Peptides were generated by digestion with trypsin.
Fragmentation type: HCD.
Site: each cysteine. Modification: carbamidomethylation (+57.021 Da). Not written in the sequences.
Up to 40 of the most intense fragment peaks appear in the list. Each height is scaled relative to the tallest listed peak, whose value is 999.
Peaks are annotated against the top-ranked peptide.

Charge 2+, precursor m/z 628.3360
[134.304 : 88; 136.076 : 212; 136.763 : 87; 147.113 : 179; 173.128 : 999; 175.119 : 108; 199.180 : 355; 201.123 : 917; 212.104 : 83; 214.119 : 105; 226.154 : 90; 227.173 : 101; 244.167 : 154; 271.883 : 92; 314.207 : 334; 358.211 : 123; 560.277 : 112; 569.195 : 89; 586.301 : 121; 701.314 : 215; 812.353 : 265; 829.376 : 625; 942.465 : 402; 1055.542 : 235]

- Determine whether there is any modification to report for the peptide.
  Nope.

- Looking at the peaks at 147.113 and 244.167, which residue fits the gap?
  Difference 97.054, in line with proline (P) (residue mass 97.053).

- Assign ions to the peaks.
  y1	147.113
y2	244.167
y3	358.211
y5	586.301
y6	701.314
y7	829.376
y8	942.465
y9	1055.542
b2	201.123
b3	314.207
y2-H2O	226.154
y7-NH3	812.353
a2	173.128
internal IL-CO	199.180
internal NP	212.104
internal IL	227.173

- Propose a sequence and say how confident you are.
  SILIQDNNNPK (0.99)

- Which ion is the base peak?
  At m/z 173.128 the ion is a2, which denotes the first 2 residues (SI), charge 1+, minus CO.

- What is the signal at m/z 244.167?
  m/z 244.167 is labelled y2, which refers to the last 2 residues (PK), charge 1+.